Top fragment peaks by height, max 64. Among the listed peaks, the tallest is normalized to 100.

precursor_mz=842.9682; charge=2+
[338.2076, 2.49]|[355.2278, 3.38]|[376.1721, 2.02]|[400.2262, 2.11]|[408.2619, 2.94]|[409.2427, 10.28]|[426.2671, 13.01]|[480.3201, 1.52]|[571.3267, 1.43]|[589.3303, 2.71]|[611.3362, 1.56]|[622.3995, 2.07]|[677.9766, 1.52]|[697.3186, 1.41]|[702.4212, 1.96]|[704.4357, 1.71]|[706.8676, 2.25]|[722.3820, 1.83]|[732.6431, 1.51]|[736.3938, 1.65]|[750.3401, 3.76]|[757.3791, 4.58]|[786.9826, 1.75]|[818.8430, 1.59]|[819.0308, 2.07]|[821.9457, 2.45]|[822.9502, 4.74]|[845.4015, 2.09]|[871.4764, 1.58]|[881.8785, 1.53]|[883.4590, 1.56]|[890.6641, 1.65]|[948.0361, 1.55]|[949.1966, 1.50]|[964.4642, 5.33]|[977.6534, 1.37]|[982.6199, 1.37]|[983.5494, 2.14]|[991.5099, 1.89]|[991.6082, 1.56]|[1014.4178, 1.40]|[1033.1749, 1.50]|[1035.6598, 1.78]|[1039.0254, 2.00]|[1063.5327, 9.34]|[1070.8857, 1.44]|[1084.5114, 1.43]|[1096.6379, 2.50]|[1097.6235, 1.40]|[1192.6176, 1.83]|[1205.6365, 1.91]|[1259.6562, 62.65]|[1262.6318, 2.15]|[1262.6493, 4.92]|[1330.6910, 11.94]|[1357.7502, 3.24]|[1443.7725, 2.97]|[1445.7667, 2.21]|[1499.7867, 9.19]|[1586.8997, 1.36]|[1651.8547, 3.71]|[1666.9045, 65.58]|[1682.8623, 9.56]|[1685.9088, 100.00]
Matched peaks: 750.3401 y6, 964.4642 y7 +K[hydroxyisobutyryl], 1063.5327 y8 +V, 1259.6562 y10 +PV, 1330.6910 y11 +A, 1443.7725 y12 +L, 722.3820 y12 2+, 355.2278 b3 +QIL, 426.2671 b4 +A, 622.3995 b6 +PV, 338.2076 b3-NH3, 408.2619 b4-H2O, 409.2427 b4-NH3, 704.4357 b7-NH3
Suggested sequence: QILAPVVK[hydroxyisobutyryl]EIMDDK, very weak, 30%; or QILAPVVKEIMDDK[hydroxyisobutyryl], very weak, 10%
The doubt is over which residue is modified.
Precursor neutral mass: 1683.922 Da

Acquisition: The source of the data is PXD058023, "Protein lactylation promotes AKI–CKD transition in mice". In terms of species, the sample is from Mus musculus. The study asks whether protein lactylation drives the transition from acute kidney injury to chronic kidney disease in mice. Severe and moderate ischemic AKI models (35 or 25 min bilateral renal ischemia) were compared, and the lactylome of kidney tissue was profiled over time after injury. Sample details: material: kidney. Digestion was done with trypsin. The mass spectrometer was timsTOF Pro. The software merged each recognised isotope cluster into one peak at charge 1.